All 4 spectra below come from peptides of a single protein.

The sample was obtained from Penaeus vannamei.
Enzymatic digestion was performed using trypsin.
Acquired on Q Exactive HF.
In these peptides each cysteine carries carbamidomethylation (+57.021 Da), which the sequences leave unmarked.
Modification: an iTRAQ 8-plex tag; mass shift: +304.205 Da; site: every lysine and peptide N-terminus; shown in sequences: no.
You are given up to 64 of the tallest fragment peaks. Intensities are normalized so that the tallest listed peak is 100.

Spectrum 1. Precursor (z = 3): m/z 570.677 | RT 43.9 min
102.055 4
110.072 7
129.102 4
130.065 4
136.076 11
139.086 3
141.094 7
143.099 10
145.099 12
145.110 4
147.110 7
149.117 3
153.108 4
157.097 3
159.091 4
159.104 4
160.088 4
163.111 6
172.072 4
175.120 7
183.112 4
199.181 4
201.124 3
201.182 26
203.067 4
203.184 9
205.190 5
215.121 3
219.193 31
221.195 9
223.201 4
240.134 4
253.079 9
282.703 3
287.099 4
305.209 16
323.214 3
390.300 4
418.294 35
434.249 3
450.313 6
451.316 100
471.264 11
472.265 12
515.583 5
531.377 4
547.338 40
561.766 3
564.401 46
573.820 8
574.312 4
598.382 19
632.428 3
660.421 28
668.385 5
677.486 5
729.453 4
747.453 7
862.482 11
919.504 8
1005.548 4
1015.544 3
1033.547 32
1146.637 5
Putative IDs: {"LELSDGNLLK": "almost certain"}
Peak labels:
- y1, 451.316
- y2, 564.401
- y2^2, 282.703
- y3, 677.486
- b1, 418.294
- b2, 547.338
- b3, 660.421
- b4, 747.453
- b5, 862.482
- b6, 919.504
- b7, 1033.547
- b8, 1146.637
- b4-18, 729.453
- b7-18, 1015.544
- a1, 390.300
- a3, 632.428
- a7, 1005.548
- internal GN, 172.072
- internal LS-18, 183.112
- internal LS, 201.124
- internal SD, 203.067
- internal DGN, 287.099
- imm E, 102.055
- intact tag, 305.209

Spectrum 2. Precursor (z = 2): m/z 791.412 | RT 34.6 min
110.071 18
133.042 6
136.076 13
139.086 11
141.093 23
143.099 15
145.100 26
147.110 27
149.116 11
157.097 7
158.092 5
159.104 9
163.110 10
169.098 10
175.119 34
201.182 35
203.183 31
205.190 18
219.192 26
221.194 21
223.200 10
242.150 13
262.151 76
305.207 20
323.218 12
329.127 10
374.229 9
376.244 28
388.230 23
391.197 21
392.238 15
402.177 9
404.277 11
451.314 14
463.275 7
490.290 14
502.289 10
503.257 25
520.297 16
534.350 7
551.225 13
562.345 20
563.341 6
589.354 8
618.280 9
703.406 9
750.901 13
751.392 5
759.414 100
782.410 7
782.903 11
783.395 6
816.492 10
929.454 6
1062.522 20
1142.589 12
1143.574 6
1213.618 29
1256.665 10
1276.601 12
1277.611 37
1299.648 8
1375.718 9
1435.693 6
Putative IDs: {"ANVNLLEM[+15.9949]DSR": "almost certain"}
Peak labels:
- y1, 175.119
- y2, 262.151
- b1, 376.244
- b2, 490.290
- b3, 589.354
- b4, 703.406
- b5, 816.492
- y1-17, 158.092
- parent-64^2, 759.414
- parent-18^2, 782.410
- parent-17^2, 782.903

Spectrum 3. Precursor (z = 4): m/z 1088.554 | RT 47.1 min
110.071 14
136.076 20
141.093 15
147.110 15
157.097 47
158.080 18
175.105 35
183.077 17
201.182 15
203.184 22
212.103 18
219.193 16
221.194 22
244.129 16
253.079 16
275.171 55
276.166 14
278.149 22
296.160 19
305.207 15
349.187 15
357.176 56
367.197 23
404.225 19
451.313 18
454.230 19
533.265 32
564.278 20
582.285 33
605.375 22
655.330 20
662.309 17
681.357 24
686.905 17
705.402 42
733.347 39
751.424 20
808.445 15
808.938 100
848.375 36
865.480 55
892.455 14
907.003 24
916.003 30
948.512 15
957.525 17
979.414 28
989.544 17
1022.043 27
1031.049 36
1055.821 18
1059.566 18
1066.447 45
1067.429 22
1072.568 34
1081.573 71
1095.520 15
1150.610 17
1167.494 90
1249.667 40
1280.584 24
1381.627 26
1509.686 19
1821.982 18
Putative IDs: {"KGSNTIYEDITTETPPTASQVQTITSMDAEEQTR": "almost certain"}
Peak labels:
- y2, 276.166
- y3, 404.225
- y4, 533.265
- y5, 662.309
- y6, 733.347
- y7, 848.375
- y8, 979.414
- y9, 1066.447
- y10, 1167.494
- y11, 1280.584
- y12, 1381.627
- y13, 1509.686
- y20^2, 1095.520
- b6^2, 605.375
- b7^2, 686.905
- b8^2, 751.424
- b9^2, 808.938
- b10^2, 865.480
- b11^2, 916.003
- b13^2, 1031.049
- b14^2, 1081.573
- b11-18^2, 907.003
- b12-18^2, 957.525
- b13-18^2, 1022.043
- b14-18^2, 1072.568
- internal TPP-18, 278.149
- internal TPP, 296.160
- internal PTAS, 357.176
- internal PPTA, 367.197
- internal PPTAS, 454.230
- internal PPTASQ, 582.285
- imm Y, 136.076

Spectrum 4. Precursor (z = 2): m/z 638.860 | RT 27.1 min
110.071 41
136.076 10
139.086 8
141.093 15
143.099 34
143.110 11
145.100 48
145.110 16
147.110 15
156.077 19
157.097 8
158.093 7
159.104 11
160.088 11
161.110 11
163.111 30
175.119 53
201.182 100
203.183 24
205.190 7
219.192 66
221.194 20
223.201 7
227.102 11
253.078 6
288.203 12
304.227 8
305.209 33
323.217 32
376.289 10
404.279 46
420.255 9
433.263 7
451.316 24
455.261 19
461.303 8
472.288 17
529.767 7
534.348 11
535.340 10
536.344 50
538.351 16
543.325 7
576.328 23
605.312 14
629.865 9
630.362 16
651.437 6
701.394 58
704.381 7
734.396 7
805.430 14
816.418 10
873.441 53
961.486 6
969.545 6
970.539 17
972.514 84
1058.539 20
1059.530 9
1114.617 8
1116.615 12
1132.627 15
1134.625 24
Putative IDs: {"VGDASAPSLR": "almost certain"}
Peak labels:
- y1, 175.119
- y2, 288.203
- y4, 472.288
- y5, 543.325
- y6, 630.362
- y7, 701.394
- y8, 816.418
- y9, 873.441
- b1, 404.279
- b2, 461.303
- b3, 576.328
- b5, 734.396
- b6, 805.430
- y1-17, 158.093
- y4-17, 455.261
- a1, 376.289

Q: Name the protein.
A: Uncharacterized protein (C7M84_002121, A0A423TRU5).

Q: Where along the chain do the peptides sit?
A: VGDASAPSLR (337-346), KGSNTIYEDITTETPPTASQVQTITSMDAEEQTR (558-591), ANVNLLEMDSR (661-671), LELSDGNLLK (758-767).

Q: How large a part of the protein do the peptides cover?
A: Coverage: 65 of 975 residues, 7%.